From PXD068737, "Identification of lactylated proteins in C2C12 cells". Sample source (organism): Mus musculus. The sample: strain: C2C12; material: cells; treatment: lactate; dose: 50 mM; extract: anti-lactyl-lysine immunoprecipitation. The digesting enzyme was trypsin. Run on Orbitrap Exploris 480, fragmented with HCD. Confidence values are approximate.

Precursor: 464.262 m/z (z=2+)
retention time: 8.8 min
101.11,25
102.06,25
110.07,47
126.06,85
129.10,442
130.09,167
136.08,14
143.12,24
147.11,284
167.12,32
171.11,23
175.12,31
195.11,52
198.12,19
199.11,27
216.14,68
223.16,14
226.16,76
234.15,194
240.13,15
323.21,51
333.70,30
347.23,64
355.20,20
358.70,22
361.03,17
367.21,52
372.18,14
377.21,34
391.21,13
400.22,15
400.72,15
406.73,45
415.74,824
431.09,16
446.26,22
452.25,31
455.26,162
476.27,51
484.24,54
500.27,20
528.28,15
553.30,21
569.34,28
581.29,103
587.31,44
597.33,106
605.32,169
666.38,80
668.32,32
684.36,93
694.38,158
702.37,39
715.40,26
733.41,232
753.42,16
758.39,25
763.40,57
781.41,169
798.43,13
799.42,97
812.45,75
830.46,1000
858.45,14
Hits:
* KSLEEPPK (confidence 95%)
Modified residues: none
Calculated monoisotopic mass: 926.5073 Da
Intensity explained: 37%
Species: Mus musculus
Neutral mass: 926.509 Da
Peaks accounted for:
101.11: a1
102.06: imm. E
129.10: y1-18
130.09: y1-17
147.11: y1
198.12: b2-18
199.11: b2-17
216.14: b2
226.16: y2-18
323.21: y3-18
372.18: int. LEE
391.21: b7^2+
452.25: y4-18
455.26: parent-18^2+
581.29: y5-18
587.31: b5
684.36: b6
694.38: y6-18
753.42: a7
763.40: b7-18
781.41: b7
799.42: y7